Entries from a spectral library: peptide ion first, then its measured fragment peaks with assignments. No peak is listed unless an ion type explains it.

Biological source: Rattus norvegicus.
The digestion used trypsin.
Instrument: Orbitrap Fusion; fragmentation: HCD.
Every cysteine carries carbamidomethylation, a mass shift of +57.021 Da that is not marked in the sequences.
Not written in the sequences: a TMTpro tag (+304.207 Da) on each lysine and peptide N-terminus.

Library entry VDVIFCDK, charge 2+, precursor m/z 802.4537
120.081 7 F immonium
305.214 46 cleaved tag
376.288 22 a1
404.283 39 b1
451.320 70 y1
519.310 100 b2
566.347 16 y2
590.383 11 a3
618.378 56 b3
703.467 6 a4
726.377 25 y3
731.462 45 b4
850.536 4 a5
873.445 34 y4
878.529 16 b5
986.529 13 y5
1010.566 4 a6
1038.560 6 b6
1085.596 8 y6
1153.585 13 b7
1200.625 10 y7
Chance of being right: 99%